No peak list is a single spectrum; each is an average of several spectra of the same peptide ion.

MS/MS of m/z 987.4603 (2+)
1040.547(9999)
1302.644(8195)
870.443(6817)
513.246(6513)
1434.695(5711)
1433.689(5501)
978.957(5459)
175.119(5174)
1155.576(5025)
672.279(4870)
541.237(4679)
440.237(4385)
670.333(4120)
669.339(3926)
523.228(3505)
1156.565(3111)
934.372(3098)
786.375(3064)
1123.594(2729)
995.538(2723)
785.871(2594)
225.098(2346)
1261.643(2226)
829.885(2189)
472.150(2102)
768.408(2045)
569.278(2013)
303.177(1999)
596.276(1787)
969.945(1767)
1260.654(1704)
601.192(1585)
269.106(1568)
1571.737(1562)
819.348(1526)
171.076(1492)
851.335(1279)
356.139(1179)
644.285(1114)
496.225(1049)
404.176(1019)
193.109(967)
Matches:
* STQSHMFDGISLTEHQR: very high, 99%
Elemental formula: C82H128N26O29S | Calculated mass: 1972.9061 Da | Explained intensity: 78% | Backbone bonds with an ion: 11 of 16 | Protein match: Periplasmic protein CpxP (cpxP, P0AE85) | Location: 40-56 | Species: Escherichia coli | Order taken from the database: S1-S4, G9-I10, S11-L12
Ions assigned:
171.076 → b2-H2O
175.119 → y1
225.098 → internal SH
269.106 → internal HM
303.177 → y2
356.139 → internal SHM
404.176 → b4
440.237 → y3
513.246 → a5
523.228 → b5-H2O
541.237 → b5
569.278 → y4
644.285 → b12-NH3(2+)
670.333 → y5
672.279 → b6
785.871 → y13(2+)
786.375 → y13(2+) 13C
819.348 → b7
870.443 → y7
934.372 → b8
978.957 → p-NH3(2+)
1040.547 → y9
1155.576 → y10
1156.565 → y10 13C
1302.644 → y11
1433.689 → y12
1434.695 → y12 13C

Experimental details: Origin (species): Escherichia coli. Fragmentation by HCD.